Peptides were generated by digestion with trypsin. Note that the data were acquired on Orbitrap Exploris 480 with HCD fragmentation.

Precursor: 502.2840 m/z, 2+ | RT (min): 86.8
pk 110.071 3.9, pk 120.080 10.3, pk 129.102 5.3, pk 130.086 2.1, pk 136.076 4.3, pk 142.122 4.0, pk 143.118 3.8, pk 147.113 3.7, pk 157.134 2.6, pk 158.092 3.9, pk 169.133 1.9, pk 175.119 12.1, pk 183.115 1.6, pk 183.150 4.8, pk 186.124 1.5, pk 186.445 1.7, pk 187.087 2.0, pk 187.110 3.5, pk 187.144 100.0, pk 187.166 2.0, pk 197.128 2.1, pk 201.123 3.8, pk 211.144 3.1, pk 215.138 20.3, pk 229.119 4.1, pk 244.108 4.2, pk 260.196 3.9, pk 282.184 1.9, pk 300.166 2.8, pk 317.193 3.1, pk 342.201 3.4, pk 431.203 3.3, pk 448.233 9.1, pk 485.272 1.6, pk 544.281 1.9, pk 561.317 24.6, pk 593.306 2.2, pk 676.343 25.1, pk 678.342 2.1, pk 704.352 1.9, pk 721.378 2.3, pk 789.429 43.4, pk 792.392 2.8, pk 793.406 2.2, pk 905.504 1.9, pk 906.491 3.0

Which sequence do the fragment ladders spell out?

The neutral mass calculated from the precursor m/z 502.2840 and charge 2+ is 1002.553 Da.

y fragments, read from the C-terminus, starting with one water and one proton (19.018):
y1 175.119: +156.101 = R
y3 317.193: +142.074 = a gap consistent with A + A
y4 448.233: +131.040 = M
y5 561.317: +113.084 = L/I
y6 676.343: +115.026 = D
y7 789.429: +113.086 = L/I
Whole peptide (MH+) minus the last y ion: 214.13 = possibly L/I + T (order not shown)

Result: [214.13 Da]LDLM[142.074 Da]R, incomplete where a mass is shown. Any L could be I.

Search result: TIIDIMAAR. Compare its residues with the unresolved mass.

- TI: calculated 214.132, observed 214.13
- AA: calculated 142.074, observed 142.074
Whole peptide: calculated 1002.553 Da, measured 1002.553.

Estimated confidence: confident
Marked peaks: 158.09 [y1-NH3], 175.12 [y1], 187.14 [a2], 197.13 [b2-H2O], 201.12 [int. ID-CO], 215.14 [b2], 229.12 [int. ID], 300.17 [y3-NH3], 317.19 [y3], 342.20 [int. IID], 431.20 [y4-NH3], 448.23 [y4], 561.32 [y5], 676.34 [y6], 789.43 [y7]